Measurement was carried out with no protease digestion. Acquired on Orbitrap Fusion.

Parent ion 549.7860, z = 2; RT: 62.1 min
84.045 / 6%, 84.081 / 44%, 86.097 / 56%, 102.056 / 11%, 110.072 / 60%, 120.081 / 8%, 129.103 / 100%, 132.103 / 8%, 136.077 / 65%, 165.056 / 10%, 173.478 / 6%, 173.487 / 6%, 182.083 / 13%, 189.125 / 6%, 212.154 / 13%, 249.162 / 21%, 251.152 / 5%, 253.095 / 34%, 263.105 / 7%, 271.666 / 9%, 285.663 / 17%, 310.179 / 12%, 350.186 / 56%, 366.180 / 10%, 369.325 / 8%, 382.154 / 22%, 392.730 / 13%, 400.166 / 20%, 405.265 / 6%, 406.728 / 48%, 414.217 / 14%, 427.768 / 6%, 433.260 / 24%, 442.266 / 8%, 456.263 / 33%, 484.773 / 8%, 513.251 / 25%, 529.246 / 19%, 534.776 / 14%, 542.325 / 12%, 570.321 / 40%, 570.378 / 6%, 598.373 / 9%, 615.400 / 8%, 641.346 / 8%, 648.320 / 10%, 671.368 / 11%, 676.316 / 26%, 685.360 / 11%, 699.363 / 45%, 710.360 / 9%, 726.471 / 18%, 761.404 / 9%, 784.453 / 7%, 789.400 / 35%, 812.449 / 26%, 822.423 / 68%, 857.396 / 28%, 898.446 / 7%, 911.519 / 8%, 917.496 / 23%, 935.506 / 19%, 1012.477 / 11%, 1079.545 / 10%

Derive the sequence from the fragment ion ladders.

The 2+ precursor at m/z 549.7860 corresponds to a neutral mass of 1097.557 Da.

y-ion ladder, read starting at the C-terminus, from H2O plus a proton (19.018):
y1 182.083: +163.065 = Y
y2 310.179: +128.096 = K
y 685.360: +375.181 = a gap of unknown composition
y 822.423: +137.063 = H
y 935.506: +113.083 = L/I
Remainder from the last y ion to MH+: 163.06 = Y

In the b series, reading runs from the N-terminus and begins at a proton (1.007):
b 414.217: +413.210 = a gap of unknown composition
b 529.246: +115.029 = D
b 676.316: +147.070 = F
b 789.400: +113.084 = L/I
b 917.496: +128.096 = K
Last b -> MH+ - H2O (whole peptide): 163.06 = Y

The matched sequence, YLHDFLKY, has a theoretical mass of 1097.555 Da. These steps cannot tell L from I.

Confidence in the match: confident, 99%
Assignments: 182.083: y1; 310.179: y2; 685.360: y5; 822.423: y6; 935.506: y7; 414.217: b3; 529.246: b4; 676.316: b5; 789.400: b6; 917.496: b7; 249.162: a2; 648.320: a5; 761.404: a6; 366.180: internal LHD; 400.166: internal HDF; 513.251: internal LHDF; 84.081: Imm-K-NH3; 86.097: Imm-L/I; 110.072: Imm-H; 120.081: Imm-F; 136.077: Imm-Y